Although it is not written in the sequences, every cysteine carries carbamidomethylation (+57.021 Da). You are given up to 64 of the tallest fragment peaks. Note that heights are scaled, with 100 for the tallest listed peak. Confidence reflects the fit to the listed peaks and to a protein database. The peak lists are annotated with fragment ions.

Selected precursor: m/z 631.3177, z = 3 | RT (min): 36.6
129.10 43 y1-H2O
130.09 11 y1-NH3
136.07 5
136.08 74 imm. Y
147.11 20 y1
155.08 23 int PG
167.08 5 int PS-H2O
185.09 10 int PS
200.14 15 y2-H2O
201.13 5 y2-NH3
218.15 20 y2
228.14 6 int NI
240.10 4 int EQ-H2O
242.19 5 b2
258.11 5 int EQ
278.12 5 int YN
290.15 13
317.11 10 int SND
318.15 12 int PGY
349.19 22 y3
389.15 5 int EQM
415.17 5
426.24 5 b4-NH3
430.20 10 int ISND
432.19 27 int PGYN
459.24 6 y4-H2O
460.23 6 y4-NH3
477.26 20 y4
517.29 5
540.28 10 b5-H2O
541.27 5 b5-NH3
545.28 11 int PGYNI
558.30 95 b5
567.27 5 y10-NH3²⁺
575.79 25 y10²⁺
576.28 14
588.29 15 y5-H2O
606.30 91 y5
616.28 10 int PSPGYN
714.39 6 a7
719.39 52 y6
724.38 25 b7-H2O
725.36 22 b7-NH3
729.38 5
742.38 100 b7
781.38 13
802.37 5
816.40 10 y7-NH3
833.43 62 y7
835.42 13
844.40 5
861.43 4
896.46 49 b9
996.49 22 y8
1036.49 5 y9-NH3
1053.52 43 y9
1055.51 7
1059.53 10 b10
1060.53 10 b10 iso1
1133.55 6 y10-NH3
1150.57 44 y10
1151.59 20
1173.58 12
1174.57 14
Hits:
- KISNDPSPGYNIEQMAK (confident)
Mods: none
Theoretical neutral mass: 1890.9146 Da
Precursor error: +8.8 ppm
Bond coverage: 12 of 16

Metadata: The sample was prepared from Homo sapiens. Ions fragmented via HCD.